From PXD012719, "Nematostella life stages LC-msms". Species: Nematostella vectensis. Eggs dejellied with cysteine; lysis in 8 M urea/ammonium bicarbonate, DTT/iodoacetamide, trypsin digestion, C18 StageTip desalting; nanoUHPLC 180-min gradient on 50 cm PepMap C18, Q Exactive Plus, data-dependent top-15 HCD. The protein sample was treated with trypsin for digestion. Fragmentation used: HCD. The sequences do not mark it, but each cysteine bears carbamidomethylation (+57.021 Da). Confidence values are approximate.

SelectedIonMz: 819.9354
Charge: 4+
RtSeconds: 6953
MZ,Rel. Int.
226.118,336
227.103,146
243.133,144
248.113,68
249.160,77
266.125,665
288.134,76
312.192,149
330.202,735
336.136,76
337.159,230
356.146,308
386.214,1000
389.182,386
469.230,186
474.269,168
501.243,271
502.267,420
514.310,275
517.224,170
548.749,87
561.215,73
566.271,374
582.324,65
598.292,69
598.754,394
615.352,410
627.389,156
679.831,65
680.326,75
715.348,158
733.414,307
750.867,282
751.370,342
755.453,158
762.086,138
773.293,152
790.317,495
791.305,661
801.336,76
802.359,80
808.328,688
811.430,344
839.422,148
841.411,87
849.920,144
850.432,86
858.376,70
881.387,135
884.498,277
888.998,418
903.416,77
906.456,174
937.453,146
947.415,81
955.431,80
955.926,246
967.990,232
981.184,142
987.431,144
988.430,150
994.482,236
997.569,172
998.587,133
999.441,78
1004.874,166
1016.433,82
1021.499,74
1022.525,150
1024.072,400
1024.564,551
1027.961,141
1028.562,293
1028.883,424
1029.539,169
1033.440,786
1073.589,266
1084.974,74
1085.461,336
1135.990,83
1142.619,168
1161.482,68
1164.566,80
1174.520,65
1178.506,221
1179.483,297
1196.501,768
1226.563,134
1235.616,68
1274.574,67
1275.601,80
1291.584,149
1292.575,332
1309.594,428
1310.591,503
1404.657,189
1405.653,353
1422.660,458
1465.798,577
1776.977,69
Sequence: GHAAGGPFDAIHVGAAAPTLPEELLEQLKPGGR (high)
Formula: C146H230N42O44 | Theoretical neutral mass: 3275.7051 Da | Precursor mass error: +2.3 ppm | Cleavages seen: 17 of 32 | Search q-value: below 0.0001 | Residues the ladder does not order: G1-A3, G5-A10, G14-A15, P18-T19, P21-L24, P30-R33
Fragment assignments: 248.11 b3-H2O | 266.13 b3 | 312.19 internal PTL | 337.16 b4 | 356.15 internal PEE | 386.21 y4 | 469.23 internal LPEE | 514.31 y5 | 566.27 b12++ | 627.39 y6 | 679.83 b15++ | 680.33 b15++ M+1 | 715.35 b16++ | 733.41 y13++ | 750.87 b17++ | 751.37 b17++ M+1 | 755.45 y7 | 841.41 b26+++ | 849.92 b19++ | 881.39 b10 | 884.50 y8 | 889.00 y16++ | 906.46 b20++ | 994.48 b11 | 997.57 y9 | 1024.07 y20++ | 1073.59 y21++ | 1465.80 y13 | 1776.98 y16